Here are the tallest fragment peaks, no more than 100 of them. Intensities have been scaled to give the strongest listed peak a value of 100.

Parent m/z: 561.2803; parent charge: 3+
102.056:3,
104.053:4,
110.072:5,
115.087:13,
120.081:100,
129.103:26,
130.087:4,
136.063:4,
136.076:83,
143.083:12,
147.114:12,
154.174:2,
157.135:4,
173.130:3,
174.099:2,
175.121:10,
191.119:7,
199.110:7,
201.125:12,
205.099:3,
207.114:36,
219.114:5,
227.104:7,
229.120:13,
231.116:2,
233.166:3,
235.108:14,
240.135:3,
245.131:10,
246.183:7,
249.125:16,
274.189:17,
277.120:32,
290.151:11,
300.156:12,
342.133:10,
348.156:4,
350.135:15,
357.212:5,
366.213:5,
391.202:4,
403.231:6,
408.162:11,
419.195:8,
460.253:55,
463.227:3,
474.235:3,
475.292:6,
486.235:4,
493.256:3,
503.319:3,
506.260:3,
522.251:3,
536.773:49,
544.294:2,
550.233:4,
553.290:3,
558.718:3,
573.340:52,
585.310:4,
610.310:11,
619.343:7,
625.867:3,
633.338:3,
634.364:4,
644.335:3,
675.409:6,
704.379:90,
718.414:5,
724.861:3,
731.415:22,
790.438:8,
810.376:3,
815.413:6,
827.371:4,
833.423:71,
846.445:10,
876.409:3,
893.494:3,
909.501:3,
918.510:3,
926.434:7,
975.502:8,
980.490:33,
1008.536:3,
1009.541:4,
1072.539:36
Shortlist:
1. YADLFPEDPMKEVK: 0.99
PTMs: none; Chemical formula: C77H116N16O24S; Share of listed intensity explained: 43%; Bonds covered: 11 of 13; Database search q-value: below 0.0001; Protein: Sporulation stage V, protein R (DEACI_1902, A0A8S0W329); Protein positions: 191-204; Stretches of unproven order: Y1-A2, K11-E12
Labelled peaks:
m/z 120.081: immonium F
m/z 136.076: immonium Y
m/z 536.773: y9++
m/z 1072.539: y9
m/z 207.114: a2
m/z 129.103: y1-H2O
m/z 731.415: y6
m/z 350.135: b3
m/z 235.108: b2
m/z 147.114: y1
m/z 300.156: int. ADL
m/z 610.310: y10++
m/z 846.445: y7
m/z 342.133: int. PED
m/z 975.502: y8
m/z 246.183: y2
m/z 366.213: y6++
m/z 357.212: y3-H2O
m/z 585.310: int. PMKEV
m/z 130.087: y1-NH3
m/z 634.364: y5
m/z 104.053: immonium M
m/z 463.227: b4
m/z 102.056: immonium E
m/z 503.319: y4
Apparently also in the isolation window: AAFEMIGEVR [z=2] - b2 143.083, y1 175.121, y2 274.189, b3 290.151, y3 403.231, b4 419.195, y4 460.253, b5 550.233, y5 573.340, y6 704.379, y7 833.423, y8 980.490

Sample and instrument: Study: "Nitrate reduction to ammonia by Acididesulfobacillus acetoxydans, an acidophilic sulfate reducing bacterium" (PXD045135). Sample species: Acididesulfobacillus acetoxydans. Recorded for this sample: strain: DSM 29876; material: cells; medium: anoxic basal medium with glycerol and yeast extract; time: mid-exponential phase; treatment: nitrate as electron acceptor (20 mM nitrate). Proteins were cut into peptides with trypsin. Acquisition: HCD on Orbitrap Exploris 480.